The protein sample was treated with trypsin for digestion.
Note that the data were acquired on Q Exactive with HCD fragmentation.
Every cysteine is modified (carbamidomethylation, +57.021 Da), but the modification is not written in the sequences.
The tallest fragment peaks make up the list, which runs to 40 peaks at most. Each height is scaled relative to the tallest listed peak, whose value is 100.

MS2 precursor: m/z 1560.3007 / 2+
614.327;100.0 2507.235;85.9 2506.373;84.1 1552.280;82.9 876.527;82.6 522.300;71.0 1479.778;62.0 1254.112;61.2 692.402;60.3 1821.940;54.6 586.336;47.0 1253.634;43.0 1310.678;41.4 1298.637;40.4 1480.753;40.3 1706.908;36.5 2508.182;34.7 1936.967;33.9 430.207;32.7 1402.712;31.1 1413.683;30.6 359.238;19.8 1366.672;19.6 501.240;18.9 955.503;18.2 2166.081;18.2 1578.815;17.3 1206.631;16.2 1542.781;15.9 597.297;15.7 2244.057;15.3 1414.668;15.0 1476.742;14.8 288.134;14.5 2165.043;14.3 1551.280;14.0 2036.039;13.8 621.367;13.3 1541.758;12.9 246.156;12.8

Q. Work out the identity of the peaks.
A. 246.156 y2 +AR, 359.238 y3 +L, 522.300 y4 +Y, 621.367 y5 +V, 692.402 y6 +A, 876.527 y8 +AI, 1206.631 y11 +QSD, 1366.672 y12 +C, 1578.815 y14 +VL, 1706.908 y15 +K, 1821.940 y16 +D, 1936.967 y17 +D, 2036.039 y18 +V, 1253.634 y22++, 1402.712 y25++ +GQL, 501.240 b5, 614.327 b6 +L, 955.503 b9 +PML, 1298.637 b12 +EVD, 1541.758 b14 +DK, 2244.057 b20, 597.297 b6-NH3, 1551.280 precursor-H2O++, 430.207 internal PFGQ

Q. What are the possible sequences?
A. APFGQLPMLEVDDKVLCQSDAIAVYLAR 0.99

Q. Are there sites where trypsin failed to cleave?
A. 1 (after K14).

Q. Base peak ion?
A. mz=614.327; ion=b6; description=the first 6 residues (APFGQL), charge 1+